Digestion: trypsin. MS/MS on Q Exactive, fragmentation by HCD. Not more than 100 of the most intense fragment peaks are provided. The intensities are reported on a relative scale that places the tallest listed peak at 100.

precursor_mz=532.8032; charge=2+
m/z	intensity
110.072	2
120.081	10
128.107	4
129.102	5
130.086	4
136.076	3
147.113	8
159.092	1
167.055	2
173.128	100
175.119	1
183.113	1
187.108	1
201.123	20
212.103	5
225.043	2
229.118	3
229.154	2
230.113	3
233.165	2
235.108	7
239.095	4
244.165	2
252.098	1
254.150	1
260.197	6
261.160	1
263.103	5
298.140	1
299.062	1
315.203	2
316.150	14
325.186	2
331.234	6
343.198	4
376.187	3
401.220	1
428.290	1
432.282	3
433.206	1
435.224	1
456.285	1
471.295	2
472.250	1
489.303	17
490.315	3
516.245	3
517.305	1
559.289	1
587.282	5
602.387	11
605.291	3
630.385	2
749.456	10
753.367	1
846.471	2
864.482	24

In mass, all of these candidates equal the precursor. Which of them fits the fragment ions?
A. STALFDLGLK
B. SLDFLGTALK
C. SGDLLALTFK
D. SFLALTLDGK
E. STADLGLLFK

B - SLDFLGTALK.

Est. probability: 99%
Interpreted peaks:
- 120.081: imm(F)
- 129.102: y1-H2O+
- 130.086: y1-NH3+
- 147.113: y1+
- 173.128: a2+
- 183.113: b2-H2O+
- 201.123: b2+
- 212.103: int GTA-H2O
- 229.118: int LD
- 230.113: int GTA
- 233.165: int FL-CO
- 235.108: int DF-CO
- 260.197: y2+
- 261.160: int FL
- 263.103: int DF
- 298.140: b3-H2O+
- 316.150: b3+
- 331.234: y3+
- 343.198: int LGTA
- 376.187: int LDF
- 432.282: y4+
- 433.206: int DFLG
- 471.295: y5-H2O+
- 489.303: y5+
- 602.387: y6+
- 749.456: y7+
- 846.471: y8-H2O+
- 864.482: y8+